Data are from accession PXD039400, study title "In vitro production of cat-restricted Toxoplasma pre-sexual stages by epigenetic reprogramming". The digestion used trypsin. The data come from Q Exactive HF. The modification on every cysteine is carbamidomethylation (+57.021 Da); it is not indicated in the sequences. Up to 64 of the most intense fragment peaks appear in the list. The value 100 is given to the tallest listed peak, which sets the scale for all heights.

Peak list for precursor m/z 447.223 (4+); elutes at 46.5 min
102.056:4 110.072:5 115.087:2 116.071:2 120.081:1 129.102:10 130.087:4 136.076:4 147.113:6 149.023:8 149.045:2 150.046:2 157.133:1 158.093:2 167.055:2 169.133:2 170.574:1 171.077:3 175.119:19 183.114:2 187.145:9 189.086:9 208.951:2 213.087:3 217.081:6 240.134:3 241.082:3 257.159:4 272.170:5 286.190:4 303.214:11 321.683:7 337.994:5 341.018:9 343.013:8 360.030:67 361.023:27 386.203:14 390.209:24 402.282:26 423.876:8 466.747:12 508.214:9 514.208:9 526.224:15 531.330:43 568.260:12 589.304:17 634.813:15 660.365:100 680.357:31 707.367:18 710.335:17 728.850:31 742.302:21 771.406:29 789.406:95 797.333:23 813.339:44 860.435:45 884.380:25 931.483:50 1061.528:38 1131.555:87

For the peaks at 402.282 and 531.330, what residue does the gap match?
Delta = 129.048; match: glutamate (E) (residue mass 129.043).

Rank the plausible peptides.
1. LSETSHAEAAEEEVKR | 99%

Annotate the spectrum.
y1 175.119, y2 303.214, y3 402.282, y4 531.330, y5 660.365, y6 789.406, y7 860.435, y8 931.483, y10 1131.555, y11++ 634.813, y13++ 728.850, y1-NH3 158.093, y2-NH3 286.190, y4-H2O++ 257.159, y5-H2O++ 321.683, y6-H2O 771.406, y6-H2O++ 386.203, b2-H2O 183.114, int. TS-H2O 171.077, int. TS 189.086, int. SE 217.081, immonium E 102.056, immonium H 110.072